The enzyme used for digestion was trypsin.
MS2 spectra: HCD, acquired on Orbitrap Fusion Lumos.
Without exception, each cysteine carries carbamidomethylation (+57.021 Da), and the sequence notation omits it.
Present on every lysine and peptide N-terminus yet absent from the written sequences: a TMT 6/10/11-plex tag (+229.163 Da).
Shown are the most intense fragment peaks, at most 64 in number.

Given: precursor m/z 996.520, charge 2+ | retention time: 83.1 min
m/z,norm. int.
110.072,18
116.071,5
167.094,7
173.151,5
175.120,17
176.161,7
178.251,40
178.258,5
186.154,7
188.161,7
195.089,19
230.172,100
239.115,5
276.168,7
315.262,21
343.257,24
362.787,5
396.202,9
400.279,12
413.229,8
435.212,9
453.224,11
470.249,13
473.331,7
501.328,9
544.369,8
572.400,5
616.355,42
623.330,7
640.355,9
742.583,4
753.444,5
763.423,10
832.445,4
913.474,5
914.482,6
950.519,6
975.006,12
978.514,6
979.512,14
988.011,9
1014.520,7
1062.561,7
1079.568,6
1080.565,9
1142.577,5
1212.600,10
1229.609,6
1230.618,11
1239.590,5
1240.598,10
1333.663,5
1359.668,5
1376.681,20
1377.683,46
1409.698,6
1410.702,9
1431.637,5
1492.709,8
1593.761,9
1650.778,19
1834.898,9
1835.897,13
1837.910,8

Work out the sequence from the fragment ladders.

Precursor (2+) at m/z 996.520: neutral mass 1991.025 Da.

In the y series, reading runs from the C-terminus and begins at water plus a proton (19.018):
y1 175.120: +156.102 = R
y2 276.168: +101.048 = T
y3 413.229: +137.061 = H
y4 470.249: +57.020 = G
y6 640.355: +170.106 = a mass that would fit A + V, or G + L/I
y7 753.444: +113.089 = L/I
y8 913.474: +160.030 = C(+57.02)
y9 1014.520: +101.046 = T
y10 1142.577: +128.057 = Q
y11 1229.609: +87.032 = S
y12 1376.681: +147.072 = F
Between the last y ion and the whole peptide (MH+): 615.35 = a gap of unknown composition

b ladder, read from the N-terminal end, beginning with a proton (1.007):
b1 343.257: +342.250 = L/I with the terminal +229.16
b2 400.279: +57.022 = G
b3 501.328: +101.049 = T
b4 616.355: +115.027 = D
b5 763.423: +147.068 = F
b7 978.514: +215.091 = a mass that would fit N + T, or Q + S
b8 1079.568: +101.054 = T
b9 1239.590: +160.022 = C(+57.02)
b11 1409.698: +170.108 = a mass that would fit A + V, or G + L/I

From b 1409.698, y 640.355 and the neutral mass: 57.01 = G
From b 1409.698, y 470.249 and the neutral mass: 113.09 = L/I

Matched to LGTDFSQTCIGIGHTR, 1991.010 Da calc. Telling L from I takes more than these masses.

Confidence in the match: high, 99%
Peak labels: immonium H at 110.072, int(GH-CO) at 167.094, y1 at 175.120, int(GH) at 195.089, tag ion at 230.172, int(HT) at 239.115, y2 at 276.168, a1 at 315.262, b1 at 343.257, y3-NH3 at 396.202, b2 at 400.279, y3 at 413.229, y4-NH3 at 453.224, y4 at 470.249, a3 at 473.331, b3 at 501.328, b4 at 616.355, y6-NH3 at 623.330, y6 at 640.355, y7 at 753.444, b5 at 763.423, b6-H2O at 832.445, y8 at 913.474, a7 at 950.519, b7 at 978.514, p-NH3^2 at 988.011, y9 at 1014.520, b8 at 1079.568, y10 at 1142.577, y11 at 1229.609, b9 at 1239.590, y12 at 1376.681, b11 at 1409.698, b11+i at 1410.702